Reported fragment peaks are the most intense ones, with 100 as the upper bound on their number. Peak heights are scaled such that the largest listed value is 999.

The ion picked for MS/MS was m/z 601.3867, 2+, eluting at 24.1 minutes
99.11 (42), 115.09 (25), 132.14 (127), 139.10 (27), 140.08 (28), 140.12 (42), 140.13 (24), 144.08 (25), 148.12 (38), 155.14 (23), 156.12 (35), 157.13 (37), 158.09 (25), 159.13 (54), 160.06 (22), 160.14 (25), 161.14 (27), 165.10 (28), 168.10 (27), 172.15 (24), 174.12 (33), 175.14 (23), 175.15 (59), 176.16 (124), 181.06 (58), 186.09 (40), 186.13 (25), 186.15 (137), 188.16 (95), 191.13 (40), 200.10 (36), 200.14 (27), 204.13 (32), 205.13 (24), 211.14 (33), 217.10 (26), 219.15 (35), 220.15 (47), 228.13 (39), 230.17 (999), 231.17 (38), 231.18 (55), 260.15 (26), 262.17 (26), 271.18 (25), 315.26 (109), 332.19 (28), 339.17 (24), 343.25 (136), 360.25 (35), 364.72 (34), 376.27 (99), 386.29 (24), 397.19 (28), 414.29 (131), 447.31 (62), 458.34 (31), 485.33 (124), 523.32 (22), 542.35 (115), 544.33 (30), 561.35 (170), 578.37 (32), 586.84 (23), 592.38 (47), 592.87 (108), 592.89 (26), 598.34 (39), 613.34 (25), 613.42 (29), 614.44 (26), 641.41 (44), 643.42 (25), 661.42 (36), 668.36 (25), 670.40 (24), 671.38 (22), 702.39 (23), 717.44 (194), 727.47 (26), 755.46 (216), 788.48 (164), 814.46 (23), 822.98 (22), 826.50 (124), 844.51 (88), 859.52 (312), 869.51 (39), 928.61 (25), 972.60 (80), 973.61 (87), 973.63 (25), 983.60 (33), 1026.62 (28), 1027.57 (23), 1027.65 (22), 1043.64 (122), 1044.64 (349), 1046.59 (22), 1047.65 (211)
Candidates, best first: {"[TMT6plex]-LAAGVNAK[TMT6plex]": 0.99}
Modifications: a TMT 6/10/11-plex tag on the N-terminus and a TMT 6/10/11-plex tag on K8
Theoretical neutral mass: 1200.7596 Da
Precursor error: -0.6 ppm
Explained intensity: 49%
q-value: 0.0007
Explained peaks: y1 (376.27), y2 (447.31), y3 (561.35), y5 (717.44), y6 (788.48), y7 (859.52), b1 (343.25), b2 (414.29), b3 (485.33), b4 (542.35), b5 (641.41), b6 (755.46), b7 (826.50), y3-17 (544.33), a1 (315.26), a2 (386.29), a5 (613.42), a6 (727.47), p-18^2 (592.38), p-17^2 (592.87), internal AAG (200.10), internal AGV (228.13), tag ion (230.17)

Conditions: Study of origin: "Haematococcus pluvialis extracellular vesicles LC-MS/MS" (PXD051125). Sample details: organism: Haematococcus pluvialis; material: extracellular vesicles from culture medium; treatment: high light (350 µmol/m2/s) and sodium acetate (45 mM) stress; extract: exosome protein extraction kit, tryptic peptides; method: TMT labelling, HPLC fractionation, LC-MS/MS. Cleavage enzyme: trypsin.